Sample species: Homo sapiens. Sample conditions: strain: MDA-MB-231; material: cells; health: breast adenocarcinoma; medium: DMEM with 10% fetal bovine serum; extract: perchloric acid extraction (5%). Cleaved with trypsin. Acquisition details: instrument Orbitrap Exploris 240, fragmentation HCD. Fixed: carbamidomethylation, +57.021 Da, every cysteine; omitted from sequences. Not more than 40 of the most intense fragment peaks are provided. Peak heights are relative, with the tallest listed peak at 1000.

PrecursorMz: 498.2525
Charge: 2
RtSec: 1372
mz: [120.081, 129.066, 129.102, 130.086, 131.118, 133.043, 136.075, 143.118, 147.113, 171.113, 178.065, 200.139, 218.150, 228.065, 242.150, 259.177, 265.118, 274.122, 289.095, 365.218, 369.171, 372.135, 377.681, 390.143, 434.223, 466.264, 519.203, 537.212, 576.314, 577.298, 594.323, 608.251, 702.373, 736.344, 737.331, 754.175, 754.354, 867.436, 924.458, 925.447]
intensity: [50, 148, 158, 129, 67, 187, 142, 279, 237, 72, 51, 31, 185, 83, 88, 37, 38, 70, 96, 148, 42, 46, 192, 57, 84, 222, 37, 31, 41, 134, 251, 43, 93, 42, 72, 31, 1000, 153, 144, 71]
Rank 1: QLCYNVAK
Confidence: secure, 99%
Runners-up: none found
Mods: only the fixed ones | Formula: C43H70N12O13S | Precursor error: -0.2 ppm | Matched intensity: 70% | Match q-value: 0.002 | From protein: Mechanosensitive cation channel TMEM63A (TMEM63A, O94886) | Residues: 261-268 | Species: Homo sapiens | Neutral mass: 994.490 Da | Cleavage: one end was not made by the enzyme
Annotated peaks:
754.354	y6
143.118	internal VA-CO
594.323	y5
147.113	y1
377.681	y6²⁺
133.043	imm(C(cam))
218.150	y2
129.102	y1-H2O
867.436	y7
136.075	imm(Y)
577.298	y5-NH3
130.086	y1-NH3
242.150	b2
434.223	y7²⁺
171.113	internal VA
737.331	y6-NH3
274.122	internal LC
369.171	y6-NH3²⁺
537.212	internal CYNV
200.139	y2-H2O